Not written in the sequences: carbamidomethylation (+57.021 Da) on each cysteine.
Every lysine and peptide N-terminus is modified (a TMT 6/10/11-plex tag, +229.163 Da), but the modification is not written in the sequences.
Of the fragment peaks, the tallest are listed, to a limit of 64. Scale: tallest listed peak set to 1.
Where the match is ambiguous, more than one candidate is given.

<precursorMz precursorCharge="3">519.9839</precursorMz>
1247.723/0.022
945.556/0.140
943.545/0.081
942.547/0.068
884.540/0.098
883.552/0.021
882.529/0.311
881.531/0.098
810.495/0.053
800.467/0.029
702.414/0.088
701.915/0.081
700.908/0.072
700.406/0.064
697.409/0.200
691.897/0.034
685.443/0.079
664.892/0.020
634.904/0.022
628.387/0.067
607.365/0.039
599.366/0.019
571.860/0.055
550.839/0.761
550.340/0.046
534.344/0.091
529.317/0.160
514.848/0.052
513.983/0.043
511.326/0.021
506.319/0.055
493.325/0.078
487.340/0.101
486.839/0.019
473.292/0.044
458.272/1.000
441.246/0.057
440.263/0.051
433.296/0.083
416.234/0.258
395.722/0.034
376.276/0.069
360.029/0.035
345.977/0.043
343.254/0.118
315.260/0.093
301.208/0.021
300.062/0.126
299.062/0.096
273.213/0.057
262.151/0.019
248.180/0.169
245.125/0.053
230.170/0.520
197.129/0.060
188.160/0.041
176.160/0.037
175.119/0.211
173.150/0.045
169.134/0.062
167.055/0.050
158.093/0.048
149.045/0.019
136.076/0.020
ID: ADIVKDPVSR (very strong)
PTMs: only the fixed ones
Elemental formula: C63[13C]8H122N16[15N]2O20
Calculated mass: 1556.9292 Da
Explained intensity: 55%
Bonds covered: 9 of 9
Specificity: one end was not made by the enzyme
Order not fixed by the main ion series: none
Annotated peaks:
1247.723/0.022 "unassigned"
945.556/0.140 "unassigned"
943.545/0.081 "unassigned"
942.547/0.068 "unassigned"
884.540/0.098 "unassigned"
883.552/0.021 "unassigned"
882.529/0.311 "unassigned"
881.531/0.098 "unassigned"
810.495/0.053 "unassigned"
800.467/0.029 "unassigned"
702.414/0.088 "unassigned"
701.915/0.081 "unassigned"
700.908/0.072 "unassigned"
700.406/0.064 "unassigned"
697.409/0.200 "unassigned"
691.897/0.034 "unassigned"
685.443/0.079 "internal-DIVK"
664.892/0.020 "unassigned"
634.904/0.022 "unassigned"
628.387/0.067 "b4"
607.365/0.039 "unassigned"
599.366/0.019 "b7^2"
571.860/0.055 "y8^2"
550.839/0.761 "b6^2"
550.340/0.046 "unassigned"
534.344/0.091 "unassigned"
529.317/0.160 "b3"
514.848/0.052 "unassigned"
513.983/0.043 "precursor-H2O^3"
511.326/0.021 "unassigned"
506.319/0.055 "unassigned"
493.325/0.078 "b5^2"
487.340/0.101 "unassigned"
486.839/0.019 "unassigned"
473.292/0.044 "internal-KD"
458.272/1.000 "y4"
441.246/0.057 "y4-NH3"
440.263/0.051 "y4-H2O"
433.296/0.083 "unassigned"
416.234/0.258 "b2"
395.722/0.034 "unassigned"
376.276/0.069 "unassigned"
360.029/0.035 "unassigned"
345.977/0.043 "unassigned"
343.254/0.118 "unassigned"
315.260/0.093 "unassigned"
301.208/0.021 "b1"
300.062/0.126 "unassigned"
299.062/0.096 "unassigned"
273.213/0.057 "a1"
262.151/0.019 "y2"
248.180/0.169 "unassigned"
245.125/0.053 "y2-NH3"
230.170/0.520 "whole tag"
197.129/0.060 "internal-PV"
188.160/0.041 "unassigned"
176.160/0.037 "unassigned"
175.119/0.211 "y1"
173.150/0.045 "unassigned"
169.134/0.062 "internal-PV-CO"
167.055/0.050 "unassigned"
158.093/0.048 "y1-NH3"
149.045/0.019 "unassigned"
136.076/0.020 "unassigned"

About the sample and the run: The origin of the sample is Homo sapiens. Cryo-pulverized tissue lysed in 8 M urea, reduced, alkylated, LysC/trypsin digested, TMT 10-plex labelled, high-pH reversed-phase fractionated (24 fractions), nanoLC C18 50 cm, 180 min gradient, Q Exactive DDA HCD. Sample details: material: lung tissue; clinical group: never-smoker lung adenocarcinoma without EGFR or ALK alteration; extract: tryptic peptides, high-pH reversed-phase fraction, global proteome; fraction: 22. The peptides result from digestion with trypsin. MS2 spectra: HCD, acquired on Q Exactive.